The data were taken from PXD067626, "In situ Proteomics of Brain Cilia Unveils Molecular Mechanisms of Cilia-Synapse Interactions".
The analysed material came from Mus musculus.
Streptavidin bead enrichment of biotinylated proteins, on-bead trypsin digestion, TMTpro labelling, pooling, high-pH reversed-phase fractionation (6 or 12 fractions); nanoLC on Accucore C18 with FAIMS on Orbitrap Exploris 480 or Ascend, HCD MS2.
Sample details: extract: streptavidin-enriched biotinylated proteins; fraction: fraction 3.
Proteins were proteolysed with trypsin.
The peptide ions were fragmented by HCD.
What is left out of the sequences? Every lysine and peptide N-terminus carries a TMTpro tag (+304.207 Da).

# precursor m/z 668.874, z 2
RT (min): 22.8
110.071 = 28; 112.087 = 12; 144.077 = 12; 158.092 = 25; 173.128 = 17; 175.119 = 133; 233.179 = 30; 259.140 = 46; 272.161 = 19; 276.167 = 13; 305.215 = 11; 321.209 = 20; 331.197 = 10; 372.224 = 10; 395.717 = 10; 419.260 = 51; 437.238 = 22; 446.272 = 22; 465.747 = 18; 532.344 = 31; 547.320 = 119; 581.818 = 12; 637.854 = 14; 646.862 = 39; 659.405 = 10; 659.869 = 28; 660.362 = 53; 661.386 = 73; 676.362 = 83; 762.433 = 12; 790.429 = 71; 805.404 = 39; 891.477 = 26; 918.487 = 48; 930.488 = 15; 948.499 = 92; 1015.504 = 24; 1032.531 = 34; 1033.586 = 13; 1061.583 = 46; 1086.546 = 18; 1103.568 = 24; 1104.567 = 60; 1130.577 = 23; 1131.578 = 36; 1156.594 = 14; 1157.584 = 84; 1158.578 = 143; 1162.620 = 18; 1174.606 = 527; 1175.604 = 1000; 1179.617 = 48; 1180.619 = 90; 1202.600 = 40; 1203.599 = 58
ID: NLEETGLTR, probability 0.99
Modified residues: only the fixed ones
Elemental formula: C50[13C]7H98N14[15N]2O20
Monoisotopic mass: 1335.7319 Da
Bonds covered: 8 of 8
Species: Mus musculus
Observed mass: 1335.733 Da
Order taken from the database: none
Fragment matches: 112.09 [R-NH3 immonium] | 158.09 [y1-NH3] | 175.12 [y1] | 259.14 [y2-NH3] | 272.16 [internal TGL] | 276.17 [y2] | 305.22 [intact tag] | 372.22 [y3-NH3] | 419.26 [b1] | 446.27 [y4] | 532.34 [b2] | 547.32 [y5] | 659.87 [precursor-H2O^2] | 660.36 [precursor-NH3^2] | 661.39 [b3] | 676.36 [y6] | 762.43 [a4] | 790.43 [b4] | 805.40 [y7] | 891.48 [b5] | 918.49 [y8] | 930.49 [b6-H2O] | 948.50 [b6] | 1033.59 [a7] | 1061.58 [b7] | 1162.62 [b8]